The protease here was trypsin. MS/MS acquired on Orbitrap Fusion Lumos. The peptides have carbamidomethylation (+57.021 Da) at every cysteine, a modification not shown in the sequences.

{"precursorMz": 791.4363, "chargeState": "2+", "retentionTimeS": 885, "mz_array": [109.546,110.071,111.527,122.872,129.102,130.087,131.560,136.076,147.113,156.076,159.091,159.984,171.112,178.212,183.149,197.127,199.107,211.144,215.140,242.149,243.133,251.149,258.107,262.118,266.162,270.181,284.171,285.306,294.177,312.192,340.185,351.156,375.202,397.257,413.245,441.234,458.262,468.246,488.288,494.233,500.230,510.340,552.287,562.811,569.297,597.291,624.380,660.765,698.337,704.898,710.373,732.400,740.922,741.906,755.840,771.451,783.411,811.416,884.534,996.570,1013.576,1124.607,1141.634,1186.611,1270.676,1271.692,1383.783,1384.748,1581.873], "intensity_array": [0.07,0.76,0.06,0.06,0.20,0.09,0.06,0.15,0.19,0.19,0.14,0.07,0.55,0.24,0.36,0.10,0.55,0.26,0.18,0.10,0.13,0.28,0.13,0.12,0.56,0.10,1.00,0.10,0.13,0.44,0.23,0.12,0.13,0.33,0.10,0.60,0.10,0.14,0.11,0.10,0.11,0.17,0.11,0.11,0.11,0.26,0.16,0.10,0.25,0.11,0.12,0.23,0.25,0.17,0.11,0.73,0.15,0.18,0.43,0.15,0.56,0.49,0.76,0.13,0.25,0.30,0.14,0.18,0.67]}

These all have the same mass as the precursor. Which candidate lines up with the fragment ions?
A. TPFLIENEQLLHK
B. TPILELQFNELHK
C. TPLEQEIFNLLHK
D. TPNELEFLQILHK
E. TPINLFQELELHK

C - TPLEQEIFNLLHK. Number of matched b and y ions: 7 for A, 8 for B, 18 for C, 7 for D and 8 for E.

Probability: 99%
Peak labels:
- 110.071: immonium H
- 129.102: y1-H2O
- 130.087: y1-NH3
- 147.113: y1
- 171.112: a2
- 183.149: PL-CO internal
- 199.107: b2
- 211.144: PL internal
- 215.140: LE-CO internal
- 243.133: LE internal
- 251.149: LH internal
- 258.107: EQ internal
- 262.118: FN internal
- 266.162: y2-H2O
- 284.171: y2
- 294.177: b3-H2O
- 312.192: b3
- 340.185: PLE internal
- 375.202: IFN internal
- 397.257: y3
- 441.234: b4
- 468.246: PLEQ internal
- 488.288: IFNL internal
- 510.340: y4
- 562.811: y9-NH3^2+
- 569.297: b5
- 597.291: PLEQE internal
- 624.380: y5
- 698.337: b6
- 710.373: PLEQEI internal
- 732.400: y12-NH3^2+
- 740.922: y12^2+
- 771.451: y6
- 811.416: b7
- 884.534: y7
- 1013.576: y8
- 1124.607: y9-NH3
- 1141.634: y9
- 1270.676: y10
- 1383.783: y11